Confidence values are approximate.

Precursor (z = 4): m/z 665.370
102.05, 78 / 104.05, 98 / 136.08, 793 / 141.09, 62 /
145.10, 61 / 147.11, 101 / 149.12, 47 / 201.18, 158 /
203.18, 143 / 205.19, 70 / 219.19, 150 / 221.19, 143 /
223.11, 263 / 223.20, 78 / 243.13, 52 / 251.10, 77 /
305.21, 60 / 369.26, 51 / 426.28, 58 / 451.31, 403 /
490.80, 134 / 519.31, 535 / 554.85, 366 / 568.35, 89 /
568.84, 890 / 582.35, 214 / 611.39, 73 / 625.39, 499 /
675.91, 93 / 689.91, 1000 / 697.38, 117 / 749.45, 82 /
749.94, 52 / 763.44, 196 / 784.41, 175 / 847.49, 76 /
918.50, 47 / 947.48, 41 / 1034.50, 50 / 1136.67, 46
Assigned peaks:
102.05 Imm-E
104.05 Imm-M
136.08 Imm-Y
223.11 internal SY-CO
243.13 internal IE
251.10 internal SY
305.21 intact tag
369.26 b1++
426.28 b2++
451.31 y1
490.80 b3++
519.31 b4++
568.84 b5++
582.35 y2
625.39 b6++
689.91 b7++
697.38 y3
763.44 b8++
784.41 y4
847.49 b10-H2O++
947.48 y5
1034.50 y6
1136.67 b5
Interpretation: (+304.21)-K(+304.21)NEGVIEFVSYSDMK(+304.21)
Chance of being right: 99%
Alternative assignments: n/a
Mods: an iTRAQ 8-plex tag on the N-terminus, an iTRAQ 8-plex tag on K1 and an iTRAQ 8-plex tag on K15
Calculated mass: 2657.4503 Da
Matched intensity: 77%
Cleavages seen: 14 of 14
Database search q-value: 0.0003

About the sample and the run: Sample organism: Capra hircus. Experimental condition: strain: Anhui white goat; material: ovary; itraq mix: prepubertal and pubertal ovaries. Proteins were proteolysed with trypsin. Spectra were acquired on Q Exactive HF.